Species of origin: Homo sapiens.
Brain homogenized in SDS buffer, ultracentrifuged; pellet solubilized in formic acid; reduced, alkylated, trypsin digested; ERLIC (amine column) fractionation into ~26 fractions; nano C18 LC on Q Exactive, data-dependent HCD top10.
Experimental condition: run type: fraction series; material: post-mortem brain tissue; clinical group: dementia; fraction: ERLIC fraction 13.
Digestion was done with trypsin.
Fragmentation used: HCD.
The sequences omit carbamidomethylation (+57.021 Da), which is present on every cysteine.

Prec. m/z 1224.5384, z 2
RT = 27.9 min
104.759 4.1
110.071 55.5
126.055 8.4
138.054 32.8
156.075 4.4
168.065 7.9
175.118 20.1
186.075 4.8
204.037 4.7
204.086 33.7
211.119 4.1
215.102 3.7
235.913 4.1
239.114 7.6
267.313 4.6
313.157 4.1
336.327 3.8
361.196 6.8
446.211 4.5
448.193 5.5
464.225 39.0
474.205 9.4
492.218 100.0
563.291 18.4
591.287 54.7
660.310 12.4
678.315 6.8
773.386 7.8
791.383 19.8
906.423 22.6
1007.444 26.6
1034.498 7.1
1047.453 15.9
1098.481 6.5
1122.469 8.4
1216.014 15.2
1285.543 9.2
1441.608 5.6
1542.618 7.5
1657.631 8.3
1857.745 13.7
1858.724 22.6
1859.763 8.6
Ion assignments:
  175.118 y1+ +R
  361.196 y2+ +W
  791.383 y6+
  1007.444 y8+ +SE
  1122.469 y9+ +D
  1285.543 y10+ +Y
  1542.618 y12+ +QE
  1657.631 y13+ +D
  1857.745 y15+ +SL
  1047.453 y17++ +HV
  492.218 b5+
  591.287 b6+ +V
  678.315 b7+ +S
  906.423 b9+ +LD
  1034.498 b10+ +Q
  1441.608 b13+ +EYD
  474.205 b5-H2O+
  660.310 b7-H2O+
  773.386 b8-H2O+
  464.225 a5+
  563.291 a6+
  1216.014 p-NH3++
  211.119 int(TH-CO)
  239.114 int(TH)
  110.071 Imm-H
Peptide: (pyro)-QAATHVSLDQEYDSESSQQWR, 0.99
Modifications: cyclisation to pyroglutamate on the N-terminus
Intensity explained: 75%
Precursor neutral mass: 2447.062 Da
Order not shown by the fragments: Q1-T4, S14-E15, S16-Q19